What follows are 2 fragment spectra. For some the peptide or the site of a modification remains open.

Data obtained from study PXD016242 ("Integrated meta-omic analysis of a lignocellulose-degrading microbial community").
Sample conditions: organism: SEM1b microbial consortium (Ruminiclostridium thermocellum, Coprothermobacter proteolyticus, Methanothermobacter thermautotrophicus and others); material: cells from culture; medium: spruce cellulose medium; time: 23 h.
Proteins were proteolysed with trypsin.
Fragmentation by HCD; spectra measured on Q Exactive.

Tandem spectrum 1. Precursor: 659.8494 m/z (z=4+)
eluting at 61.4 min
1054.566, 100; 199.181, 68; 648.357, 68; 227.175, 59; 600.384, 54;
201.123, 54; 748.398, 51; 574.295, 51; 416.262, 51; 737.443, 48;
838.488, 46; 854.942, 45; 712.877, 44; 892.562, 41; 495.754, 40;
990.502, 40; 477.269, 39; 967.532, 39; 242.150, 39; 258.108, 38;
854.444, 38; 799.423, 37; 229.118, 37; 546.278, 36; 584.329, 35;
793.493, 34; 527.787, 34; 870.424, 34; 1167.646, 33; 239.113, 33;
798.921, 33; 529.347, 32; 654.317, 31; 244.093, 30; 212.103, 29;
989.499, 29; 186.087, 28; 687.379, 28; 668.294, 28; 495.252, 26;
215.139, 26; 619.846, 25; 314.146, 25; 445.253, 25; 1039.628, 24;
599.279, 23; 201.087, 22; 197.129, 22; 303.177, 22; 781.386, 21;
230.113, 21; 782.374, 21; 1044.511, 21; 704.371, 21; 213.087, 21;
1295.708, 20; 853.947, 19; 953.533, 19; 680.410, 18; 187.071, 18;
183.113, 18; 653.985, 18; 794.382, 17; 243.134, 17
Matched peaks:
| m/z | ion |
|---|---|
| 183.11 | internal IS-H2O |
| 186.09 | b2 |
| 187.07 | internal EG |
| 197.13 | internal LT-H2O |
| 199.18 | internal LI-CO |
| 201.09 | internal AE |
| 201.12 | internal IS |
| 212.10 | internal QT-H2O |
| 215.14 | internal LT |
| 227.18 | internal LI |
| 230.11 | internal QT |
| 239.11 | internal TH |
| 242.15 | internal IQ |
| 244.09 | internal QD |
| 258.11 | internal AEG |
| 303.18 | y2 |
| 314.15 | b3 |
| 416.26 | y3 |
| 527.79 | y9++ |
| 529.35 | y4 |
| 584.33 | y10++ |
| 599.28 | b6 |
| 600.38 | y5 |
| 619.85 | y11++ |
| 648.36 | y12++ |
| 668.29 | b7-H2O |
| 704.37 | y13-NH3++ |
| 712.88 | y13++ |
| 737.44 | y6 |
| 748.40 | y14++ |
| 781.39 | b8-H2O |
| 782.37 | b8-NH3 |
| 798.92 | y15++ |
| 799.42 | y15++ isotope |
| 838.49 | y7 |
| 853.95 | y16-H2O++ |
| 854.44 | y16-NH3++ |
| 854.94 | y16-NH3++ isotope |
| 1054.57 | y9 |
| 1167.65 | y10 |
| 1295.71 | y12 |
Possible sequences: {"NAQDGISLIQTAEGALTDTHAILQR": "75%"}
Neutral mass: 2635.368 Da

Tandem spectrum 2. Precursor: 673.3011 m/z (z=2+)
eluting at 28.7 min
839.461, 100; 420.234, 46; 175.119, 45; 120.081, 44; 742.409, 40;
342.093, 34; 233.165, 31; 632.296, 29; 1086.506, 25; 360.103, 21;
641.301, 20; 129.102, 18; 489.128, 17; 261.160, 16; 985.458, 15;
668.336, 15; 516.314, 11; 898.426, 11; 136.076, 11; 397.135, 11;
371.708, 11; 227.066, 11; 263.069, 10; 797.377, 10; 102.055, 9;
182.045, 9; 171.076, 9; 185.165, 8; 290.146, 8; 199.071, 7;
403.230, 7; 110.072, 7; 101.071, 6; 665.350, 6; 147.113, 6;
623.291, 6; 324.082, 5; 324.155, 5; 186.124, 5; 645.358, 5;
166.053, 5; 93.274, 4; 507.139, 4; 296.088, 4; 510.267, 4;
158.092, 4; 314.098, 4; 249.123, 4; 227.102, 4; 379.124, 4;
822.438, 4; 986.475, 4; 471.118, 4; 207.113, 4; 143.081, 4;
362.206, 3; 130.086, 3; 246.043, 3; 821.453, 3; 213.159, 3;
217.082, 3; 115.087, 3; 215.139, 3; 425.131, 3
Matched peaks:
| m/z | ion |
|---|---|
| 102.06 | a1 |
| 158.09 | y1-NH3 |
| 175.12 | y1 |
| 217.08 | a2 |
| 227.07 | b2-H2O |
| 227.10 | internal PE |
| 263.07 | internal DM(+15.99) |
| 290.15 | y2 |
| 324.16 | internal PPE |
| 342.09 | b3-H2O |
| 360.10 | b3 |
| 371.71 | y6++ |
| 403.23 | y3 |
| 420.23 | y7++ |
| 489.13 | b4-H2O |
| 507.14 | b4 |
| 516.31 | y4 |
| 641.30 | parent-CH4SO++ |
| 645.36 | y5 |
| 665.35 | internal PPELLD |
| 742.41 | y6 |
| 821.45 | y7-H2O |
| 822.44 | y7-NH3 |
| 839.46 | y7 |
Possible sequences: {"EDDM(+15.99)PPELLDR": "75%"}
Neutral mass: 1344.588 Da